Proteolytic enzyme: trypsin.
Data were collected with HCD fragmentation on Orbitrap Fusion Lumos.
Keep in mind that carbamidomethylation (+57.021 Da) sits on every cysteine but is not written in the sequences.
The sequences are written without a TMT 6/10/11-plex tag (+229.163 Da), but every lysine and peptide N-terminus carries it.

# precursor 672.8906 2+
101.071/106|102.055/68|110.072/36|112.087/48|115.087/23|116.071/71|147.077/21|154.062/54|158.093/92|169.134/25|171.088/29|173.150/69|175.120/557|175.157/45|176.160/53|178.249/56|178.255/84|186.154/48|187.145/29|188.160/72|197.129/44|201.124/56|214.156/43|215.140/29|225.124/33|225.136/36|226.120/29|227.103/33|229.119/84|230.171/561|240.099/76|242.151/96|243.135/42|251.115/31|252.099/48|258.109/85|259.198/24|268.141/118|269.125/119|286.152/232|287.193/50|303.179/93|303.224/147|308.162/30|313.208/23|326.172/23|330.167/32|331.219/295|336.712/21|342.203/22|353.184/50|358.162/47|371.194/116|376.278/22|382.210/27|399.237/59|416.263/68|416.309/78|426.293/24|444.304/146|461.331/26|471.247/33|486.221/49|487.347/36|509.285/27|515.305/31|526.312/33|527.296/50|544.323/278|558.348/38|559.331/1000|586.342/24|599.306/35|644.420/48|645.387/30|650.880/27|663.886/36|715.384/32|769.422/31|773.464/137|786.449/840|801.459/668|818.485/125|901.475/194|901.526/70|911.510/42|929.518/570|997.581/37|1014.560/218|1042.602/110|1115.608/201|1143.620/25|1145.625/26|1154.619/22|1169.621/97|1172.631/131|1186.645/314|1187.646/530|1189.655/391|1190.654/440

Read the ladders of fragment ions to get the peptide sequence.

Precursor m/z 672.8906, charge 2+, neutral mass 1343.767 Da.

The y series is read from the C-terminus and starts from water plus a proton (19.018):
y1 175.120: +156.102 = R
y2 303.179: +128.059 = Q
y3 416.263: +113.084 = L/I
y4 544.323: +128.060 = Q
y6 786.449: +242.126 = a gap that may be E + L/I (this step gives no order)
y7 901.475: +115.026 = D
y8 1014.560: +113.085 = L/I
Intact peptide (MH+) less the final y ion: 330.21 = T with the terminal +229.16

b-ion series, N-terminus onward, starting at 1.007 (a proton):
b1 331.219: +330.212 = T with the terminal +229.16
b2 444.304: +113.085 = L/I
b3 559.331: +115.027 = D
b5 801.459: +242.128 = a gap that may be E + L/I (this step gives no order)
b6 929.518: +128.059 = Q
b7 1042.602: +113.084 = L/I
Whole peptide (MH+, less water) minus the last b ion: 284.16 = a gap that may be Q + R (this step gives no order)

Sequence with mass gaps: TLD<gap 242.128>QLQR. Each L may be isoleucine.

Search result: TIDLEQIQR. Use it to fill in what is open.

- LE: calculated 242.127, observed 242.128
Peptide mass: 1343.761 Da (calculated).

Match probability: 99%
Matched peaks:
101.071 → imm(Q)
102.055 → imm(E)
112.087 → imm(R-NH3)
158.093 → y1-NH3
175.120 → y1
201.124 → internal-ID-CO
214.156 → internal-QI-CO
215.140 → internal-LE-CO
225.124 → internal-LE-H2O
229.119 → internal-ID
230.171 → tag ion
240.099 → internal-EQ-H2O
242.151 → internal-QI
243.135 → internal-LE
258.109 → internal-EQ
286.152 → y2-NH3
303.179 → y2
303.224 → a1
331.219 → b1
342.203 → internal-IDL
353.184 → internal-LEQ-H2O
358.162 → internal-DLE
371.194 → internal-LEQ
399.237 → y3-NH3
416.263 → y3
416.309 → a2
426.293 → b2-H2O
444.304 → b2
471.247 → internal-IDLE
486.221 → internal-DLEQ
526.312 → y4-H2O
527.296 → y4-NH3
544.323 → y4
559.331 → b3
663.886 → p-H2O 2+
769.422 → y6-NH3
773.464 → a5
786.449 → y6
801.459 → b5
901.475 → y7
901.526 → a6
911.510 → b6-H2O
929.518 → b6
1014.560 → y8
1042.602 → b7